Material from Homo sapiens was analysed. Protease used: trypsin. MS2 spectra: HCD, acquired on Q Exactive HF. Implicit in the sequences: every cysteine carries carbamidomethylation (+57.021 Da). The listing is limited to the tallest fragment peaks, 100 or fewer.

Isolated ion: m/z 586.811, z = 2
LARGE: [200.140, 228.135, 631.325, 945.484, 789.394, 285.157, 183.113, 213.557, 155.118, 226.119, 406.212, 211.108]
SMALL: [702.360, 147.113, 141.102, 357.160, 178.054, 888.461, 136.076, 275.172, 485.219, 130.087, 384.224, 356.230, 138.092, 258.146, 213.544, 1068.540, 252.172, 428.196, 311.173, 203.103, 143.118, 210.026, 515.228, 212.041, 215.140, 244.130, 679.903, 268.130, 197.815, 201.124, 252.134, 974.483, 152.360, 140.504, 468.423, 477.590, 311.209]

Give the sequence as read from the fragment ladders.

The precursor, m/z 586.811 with charge state 2+, has neutral mass 1171.607 Da.

Starting from water plus a proton (19.018), the y series reads from the C-terminus:
y1 147.113: +128.095 = K
y2 275.172: +128.059 = Q
y3 406.212: +131.040 = M
y5 631.325: +225.113 = a gap that may be P + Q (this step gives no order)
y6 702.360: +71.035 = A
y7 789.394: +87.034 = S
y8 888.461: +99.067 = V
y9 945.484: +57.023 = G
MH+ exceeds the last y ion by 227.13, corresponding to a gap that may be A + R, or L/I + N, or Q + V (this step gives no order)

Here is the b series, read from the N-terminus and starting from a proton (1.007):
b2 228.135: +227.128 = a gap that may be A + R, or L/I + N, or Q + V (this step gives no order)
b3 285.157: +57.022 = G
b4 384.224: +99.067 = V

From these steps alone: <gap 227.128>GVSA<gap 225.113>MQK.

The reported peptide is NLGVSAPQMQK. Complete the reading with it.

227.128: NL, 227.127 by calculation
225.113: PQ, 225.111 by calculation
The peptide's calculated mass is 1171.602 Da.

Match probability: 99%
Peak identities:
200.140  a2
228.135  b2
631.325  y5
945.484  y9
789.394  y7
285.157  b3
226.119  internal PQ
406.212  y3
211.108  b2-NH3
702.360  y6
147.113  y1
357.160  internal PQM
888.461  y8
275.172  y2
485.219  internal PQMQ
130.087  y1-NH3
384.224  b4
356.230  a4
258.146  y2-NH3
428.196  internal APQM
244.130  internal GVS
268.130  b3-NH3